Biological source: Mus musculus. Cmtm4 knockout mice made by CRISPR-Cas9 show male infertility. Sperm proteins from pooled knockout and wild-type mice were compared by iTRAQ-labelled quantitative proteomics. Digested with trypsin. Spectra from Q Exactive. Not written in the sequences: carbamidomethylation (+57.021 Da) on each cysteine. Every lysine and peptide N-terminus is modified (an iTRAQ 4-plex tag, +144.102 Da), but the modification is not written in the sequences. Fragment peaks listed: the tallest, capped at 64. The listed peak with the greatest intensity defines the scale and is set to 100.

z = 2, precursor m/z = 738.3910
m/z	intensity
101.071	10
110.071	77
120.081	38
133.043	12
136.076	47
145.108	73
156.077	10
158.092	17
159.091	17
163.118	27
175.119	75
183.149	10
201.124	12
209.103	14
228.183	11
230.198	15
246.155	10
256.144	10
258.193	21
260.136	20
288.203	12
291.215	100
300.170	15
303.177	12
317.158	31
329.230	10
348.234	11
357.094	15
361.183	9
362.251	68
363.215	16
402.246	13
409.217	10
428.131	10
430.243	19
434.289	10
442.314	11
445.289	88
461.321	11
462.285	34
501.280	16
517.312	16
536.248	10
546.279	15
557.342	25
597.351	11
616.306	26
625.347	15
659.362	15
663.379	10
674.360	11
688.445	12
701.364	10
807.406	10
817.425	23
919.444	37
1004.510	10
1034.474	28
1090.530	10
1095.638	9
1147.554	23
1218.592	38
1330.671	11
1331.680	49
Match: LALDMEIHAYR
ID confidence: 0.99
Modified residues: only the fixed ones; Calculated mass: 1474.7724 Da; Precursor mass error: -3.4 ppm; Share of listed intensity explained: 38%; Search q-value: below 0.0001; Protein match: Prelamin-A/C (Lmna, P48678); Location: 367-377; Species: Mus musculus; Neutral mass: 1474.767 Da; Order not fixed by the main ion series: M5-E6, A9-Y10
Peak assignments:
imm H	110.071
y1	175.119
cleaved tag	145.108
imm Y	136.076
y10	1218.592
y7	919.444
y8	1034.474
b4	557.342
b6	817.425
y9	1147.554
b1	258.193
y1-17	158.092
y4	546.279
a1	230.198
y5	659.362
b3	442.314
b2	329.230
y3	409.217